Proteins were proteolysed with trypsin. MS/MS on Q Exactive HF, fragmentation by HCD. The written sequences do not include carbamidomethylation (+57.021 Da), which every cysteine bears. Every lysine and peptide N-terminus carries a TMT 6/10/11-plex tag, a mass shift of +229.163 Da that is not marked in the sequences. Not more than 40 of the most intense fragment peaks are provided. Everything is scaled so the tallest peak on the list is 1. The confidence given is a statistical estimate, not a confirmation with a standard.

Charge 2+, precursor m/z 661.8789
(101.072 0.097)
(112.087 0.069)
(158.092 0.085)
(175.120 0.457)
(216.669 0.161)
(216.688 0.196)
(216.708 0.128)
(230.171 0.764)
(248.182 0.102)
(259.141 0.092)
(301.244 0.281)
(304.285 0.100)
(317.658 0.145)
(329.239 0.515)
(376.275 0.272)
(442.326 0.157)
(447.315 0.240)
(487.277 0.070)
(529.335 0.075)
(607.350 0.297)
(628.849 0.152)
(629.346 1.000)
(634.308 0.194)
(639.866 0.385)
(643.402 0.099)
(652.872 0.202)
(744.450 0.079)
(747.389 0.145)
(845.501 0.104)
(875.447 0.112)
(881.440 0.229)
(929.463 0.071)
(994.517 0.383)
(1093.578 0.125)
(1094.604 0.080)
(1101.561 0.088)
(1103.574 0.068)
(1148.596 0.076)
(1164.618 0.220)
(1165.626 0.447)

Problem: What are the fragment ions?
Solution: 175.120 -> y1 | 881.440 -> y8 | 994.517 -> y9 | 329.239 -> b1 | 442.326 -> b2 | 643.402 -> b4 | 744.450 -> b5 | 845.501 -> b6 | 158.092 -> y1-NH3 | 259.141 -> y2-NH3 | 301.244 -> a1 | 652.872 -> precursor-H2O++ | 112.087 -> imm R-NH3 | 230.171 -> intact tag

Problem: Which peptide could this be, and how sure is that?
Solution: VLSNTTTTTR, probability 0.99

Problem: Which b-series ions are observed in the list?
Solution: b1, b2, b4, b5 and b6.

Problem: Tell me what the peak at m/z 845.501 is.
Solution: You are looking at b6 at m/z 845.501, which corresponds to the first 6 residues (VLSNTT), charge 1+.

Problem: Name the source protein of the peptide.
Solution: NBAS subunit of NRZ tethering complex (Nbas, F1M0U5), residues 1450 to 1459 (other genes whose proteins hold it: 1).